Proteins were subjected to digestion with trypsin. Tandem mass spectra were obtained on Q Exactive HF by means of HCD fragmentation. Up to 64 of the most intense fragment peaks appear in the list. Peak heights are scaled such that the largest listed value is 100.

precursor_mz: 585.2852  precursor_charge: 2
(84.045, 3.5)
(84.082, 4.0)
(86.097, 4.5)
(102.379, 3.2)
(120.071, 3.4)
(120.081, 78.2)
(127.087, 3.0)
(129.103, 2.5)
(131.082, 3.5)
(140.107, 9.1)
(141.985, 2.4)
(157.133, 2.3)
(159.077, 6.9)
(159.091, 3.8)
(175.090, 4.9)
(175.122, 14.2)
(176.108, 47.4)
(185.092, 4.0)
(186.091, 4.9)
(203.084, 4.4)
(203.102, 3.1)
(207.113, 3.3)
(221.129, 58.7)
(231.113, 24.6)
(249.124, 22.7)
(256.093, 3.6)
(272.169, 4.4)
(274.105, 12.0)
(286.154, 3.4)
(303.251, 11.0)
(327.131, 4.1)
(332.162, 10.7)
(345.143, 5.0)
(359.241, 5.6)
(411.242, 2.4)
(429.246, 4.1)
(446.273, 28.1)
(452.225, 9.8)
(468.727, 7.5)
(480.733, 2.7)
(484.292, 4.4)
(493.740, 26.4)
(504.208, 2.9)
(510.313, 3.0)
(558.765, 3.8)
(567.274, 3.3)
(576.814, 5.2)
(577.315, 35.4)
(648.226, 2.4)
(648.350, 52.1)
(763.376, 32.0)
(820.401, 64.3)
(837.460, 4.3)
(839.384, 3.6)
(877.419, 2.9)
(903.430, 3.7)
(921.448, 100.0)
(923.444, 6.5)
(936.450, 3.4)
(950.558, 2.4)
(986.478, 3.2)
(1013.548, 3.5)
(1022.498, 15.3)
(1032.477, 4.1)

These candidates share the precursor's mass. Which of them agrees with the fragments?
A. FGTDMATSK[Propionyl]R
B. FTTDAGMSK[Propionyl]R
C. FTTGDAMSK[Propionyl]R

Option C. b and y ions that find a matching peak: 4 for A, 8 for B and 10 for C.

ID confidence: 0.90
What each peak is:
| m/z | ion |
|---|---|
| 175.122 | y1+ +R |
| 359.241 | y2+ +K[Propionyl] |
| 446.273 | y3+ +S |
| 577.315 | y4+ +M |
| 648.350 | y5+ +A |
| 763.376 | y6+ +D |
| 820.401 | y7+ +G |
| 921.448 | y8+ +T |
| 1022.498 | y9+ +T |
| 249.124 | b2+ +FT |
| 429.246 | y3-NH3+ |
| 903.430 | y8-H2O+ |
| 452.225 | y8-H2O++ |
| 231.113 | b2-H2O+ |
| 332.162 | b3-H2O+ |
| 504.208 | b5-H2O+ |
| 221.129 | a2+ |
| 131.082 | int TG-CO |
| 159.077 | int TG |
| 175.090 | int AM-CO |
| 185.092 | int TT-H2O |
| 203.084 | int AM |
| 203.102 | int TT |
| 256.093 | int TGD-H2O |
| 274.105 | int TGD |
| 345.143 | int TGDA |
| 120.081 | imm F |